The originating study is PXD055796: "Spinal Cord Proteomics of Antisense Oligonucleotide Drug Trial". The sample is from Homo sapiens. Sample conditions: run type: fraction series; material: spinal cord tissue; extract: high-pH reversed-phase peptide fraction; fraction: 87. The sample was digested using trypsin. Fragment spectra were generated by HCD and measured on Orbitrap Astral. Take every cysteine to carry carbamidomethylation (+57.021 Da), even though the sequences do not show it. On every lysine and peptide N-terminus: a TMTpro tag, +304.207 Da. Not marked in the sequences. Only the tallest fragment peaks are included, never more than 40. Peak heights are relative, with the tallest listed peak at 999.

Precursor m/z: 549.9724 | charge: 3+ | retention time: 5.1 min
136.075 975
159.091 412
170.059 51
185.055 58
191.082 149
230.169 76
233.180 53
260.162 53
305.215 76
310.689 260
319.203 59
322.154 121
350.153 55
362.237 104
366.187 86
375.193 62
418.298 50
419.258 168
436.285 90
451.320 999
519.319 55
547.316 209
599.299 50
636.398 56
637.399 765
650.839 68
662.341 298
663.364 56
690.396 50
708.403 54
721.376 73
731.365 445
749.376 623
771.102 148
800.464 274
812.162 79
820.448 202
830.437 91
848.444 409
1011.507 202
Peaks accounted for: 451.320 = y1 +K, 637.399 = y2 +W, 319.203 = y2 2+, 800.464 = y3 +Y, 362.237 = b1 +G, 419.258 = b2 +G, 547.316 = b3 +Q, 662.341 = b4 +D, 749.376 = b5 +S, 848.444 = b6 +V, 1011.507 = b7 +Y, 310.689 = y2-NH3 2+, 731.365 = b5-H2O, 830.437 = b6-H2O, 519.319 = a3, 721.376 = a5, 820.448 = a6, 136.075 = imm Y, 159.091 = imm W, 305.215 = tag ion
Interpretation: GGQDSVYWK
Confidence in the match: high
Next best: n/a
Molecular formula: C63[13C]14H116N14[15N]4O21; Monoisotopic mass: 1646.8914 Da; Intensity explained: 82%; Bond coverage: 8 of 8; Protein match: F-box only protein 2 (FBXO2, Q9UK22); Location: 272-280; Taxon: Homo sapiens; Observed mass: 1646.895 Da